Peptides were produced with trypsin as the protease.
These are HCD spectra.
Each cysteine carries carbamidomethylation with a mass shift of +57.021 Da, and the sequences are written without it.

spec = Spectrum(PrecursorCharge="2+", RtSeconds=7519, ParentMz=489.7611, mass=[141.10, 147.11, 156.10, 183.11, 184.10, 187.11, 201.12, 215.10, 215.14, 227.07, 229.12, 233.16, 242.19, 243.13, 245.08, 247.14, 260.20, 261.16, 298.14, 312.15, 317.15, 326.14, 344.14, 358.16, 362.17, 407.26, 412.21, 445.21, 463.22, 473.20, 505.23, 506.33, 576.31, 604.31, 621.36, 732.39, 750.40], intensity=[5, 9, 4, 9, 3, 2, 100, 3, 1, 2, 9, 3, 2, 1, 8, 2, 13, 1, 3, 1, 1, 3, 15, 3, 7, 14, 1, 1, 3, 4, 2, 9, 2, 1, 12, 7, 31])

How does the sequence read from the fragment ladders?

The neutral mass of the precursor (m/z 489.7611, 2+) is 977.508 Da.

Take water plus a proton (19.018) as the start and read the y series from the C-terminus:
y1 147.11: +128.09 = K
y2 260.20: +113.09 = L/I
y3 407.26: +147.06 = F
y4 506.33: +99.07 = V
y5 621.36: +115.03 = D
y6 750.40: +129.04 = E
Difference between MH+ and the last y ion: 228.11 = a gap that may be D + L/I, or E + V (this step gives no order)

The b ions, taken from the N-terminus, build up from a proton (1.007):
b2 229.12: +228.11 = a gap that may be D + L/I, or E + V, or M + P (this step gives no order)
b3 358.16: +129.04 = E

That gives [228.11]EDVFLK; these steps do not settle the rest. Any L could be I.

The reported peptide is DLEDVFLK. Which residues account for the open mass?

228.11: DL, 228.111 by calculation
Peptide mass: 977.507 Da (calculated).

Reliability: firm, 99%
Peak assignments: 201.12: a2; 750.40: y6; 344.14: EDV internal; 407.26: y3; 260.20: y2; 621.36: y5; 147.11: y1; 506.33: y4; 229.12: b2; 245.08: ED internal; 362.17: DVF internal; 732.39: y6-H2O; 215.10: DV internal; 326.14: EDV-H2O internal; 233.16: FL-CO internal; 358.16: b3; 247.14: VF internal; 187.11: DV-CO internal; 242.19: y2-H2O; 227.07: ED-H2O internal; 261.16: FL internal; 215.14: LE-CO internal; 243.13: LE internal